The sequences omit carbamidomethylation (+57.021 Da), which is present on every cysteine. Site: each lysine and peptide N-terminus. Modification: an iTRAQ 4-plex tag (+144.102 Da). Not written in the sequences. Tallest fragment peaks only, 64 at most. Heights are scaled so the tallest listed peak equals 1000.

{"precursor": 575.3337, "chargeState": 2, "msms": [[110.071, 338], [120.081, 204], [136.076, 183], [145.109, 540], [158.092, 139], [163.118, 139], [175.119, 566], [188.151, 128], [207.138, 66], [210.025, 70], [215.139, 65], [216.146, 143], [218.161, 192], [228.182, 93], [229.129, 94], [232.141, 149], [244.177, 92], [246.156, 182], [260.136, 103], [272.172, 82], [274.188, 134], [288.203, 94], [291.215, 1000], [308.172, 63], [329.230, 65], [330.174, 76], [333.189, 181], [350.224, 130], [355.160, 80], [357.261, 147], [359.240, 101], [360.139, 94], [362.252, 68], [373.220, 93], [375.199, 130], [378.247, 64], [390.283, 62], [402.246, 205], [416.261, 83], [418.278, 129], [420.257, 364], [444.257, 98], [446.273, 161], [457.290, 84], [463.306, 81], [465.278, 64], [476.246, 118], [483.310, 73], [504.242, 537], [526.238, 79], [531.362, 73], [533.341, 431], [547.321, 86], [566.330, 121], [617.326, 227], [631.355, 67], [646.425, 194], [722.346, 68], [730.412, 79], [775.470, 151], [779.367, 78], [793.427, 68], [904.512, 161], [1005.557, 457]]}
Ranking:
1. ETELLEK (40%)
2. TIEELEK (10%)
3. another sequence or form (50%)
Neutral mass: 1148.653 Da
Peak assignments under the best match:
mz,ion
145.109,intact tag
246.156,a1
274.188,y1-NH3
291.215,y1
375.199,b2
402.246,y2-H2O
420.257,y2
476.246,a3
504.242,b3
533.341,y3
566.330,precursor-H2O(2+)
617.326,b4
646.425,y4
730.412,b5
775.470,y5

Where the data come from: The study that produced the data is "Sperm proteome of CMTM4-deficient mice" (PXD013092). Sample origin: Mus musculus. Sample details: material: sperm; itraq mix: Cmtm4 knockout and wild type. The digesting enzyme was trypsin. The instrument used was Q Exactive.